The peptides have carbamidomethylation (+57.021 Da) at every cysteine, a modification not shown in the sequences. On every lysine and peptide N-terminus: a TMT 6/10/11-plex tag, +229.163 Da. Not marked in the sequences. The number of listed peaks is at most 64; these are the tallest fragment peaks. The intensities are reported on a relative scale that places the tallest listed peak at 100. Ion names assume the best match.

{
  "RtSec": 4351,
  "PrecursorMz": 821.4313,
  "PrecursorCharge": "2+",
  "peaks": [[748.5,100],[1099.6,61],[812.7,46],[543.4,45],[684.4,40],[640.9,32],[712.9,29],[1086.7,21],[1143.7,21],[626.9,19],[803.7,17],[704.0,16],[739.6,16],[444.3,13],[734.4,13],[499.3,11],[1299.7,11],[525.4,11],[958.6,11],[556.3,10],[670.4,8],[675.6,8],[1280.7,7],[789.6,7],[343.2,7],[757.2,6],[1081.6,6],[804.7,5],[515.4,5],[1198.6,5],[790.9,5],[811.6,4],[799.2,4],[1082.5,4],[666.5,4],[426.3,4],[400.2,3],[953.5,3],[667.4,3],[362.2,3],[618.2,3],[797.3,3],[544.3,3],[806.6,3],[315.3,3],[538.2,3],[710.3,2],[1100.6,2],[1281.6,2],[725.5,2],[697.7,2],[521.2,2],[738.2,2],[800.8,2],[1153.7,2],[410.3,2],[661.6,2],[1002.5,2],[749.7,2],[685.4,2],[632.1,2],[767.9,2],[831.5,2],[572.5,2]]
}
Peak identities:
y4 362.2
y5 +H 499.3
y6 +G 556.3
y7 +Q 684.4
y11 1099.6
y12 +V 1198.6
y13 +T 1299.7
b1 +I 343.2
b2 +T 444.3
b3 +V 543.4
b6 +PGN 811.6
b7 +F 958.6
b8 +Q 1086.7
b9 +G 1143.7
b10 +H 1280.7
b10++ 640.9
b12++ +SG 712.9
b13++ +A 748.5
y6-H2O 538.2
y11-H2O 1081.6
b2-H2O 426.3
b3-H2O 525.4
b12-H2O++ 704.0
b13-H2O++ 739.6
a1 315.3
a3 515.4
parent-H2O++ 812.7
b3 iso1 544.3
y7 iso1 685.4
y11 iso1 1100.6
Sequences that fit:
  ITVPGNFQGHSGAQ (confident, 99%)
Modifications: only the fixed ones
Theoretical neutral mass: 1640.8474 Da
Precursor mass error: +0.4 ppm
Explained intensity: 79%
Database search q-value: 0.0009
Protein: FACT complex subunit SSRP1 (SSRP1, Q08945)
Precursor neutral mass: 1640.848 Da
Specificity: one end was not made by the enzyme
Residues the ladder does not order: P4-N6, S11-G12

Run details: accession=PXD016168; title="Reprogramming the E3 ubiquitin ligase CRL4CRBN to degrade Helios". The sample was sourced from Homo sapiens. Conditions of this sample: run type: fraction series; strain: Jurkat; material: cells; health: T-cell acute lymphoblastic leukemia cell line; time: 4 hours; tmt channels: vehicle (DMSO) x3, ALV1 1 µM, ALV2 1 µM; fraction: 21. Proteins were digested with trypsin. Instrument and fragmentation method: Orbitrap Fusion Lumos, CID. Fragment masses are of low resolution, good to about 0.5 m/z.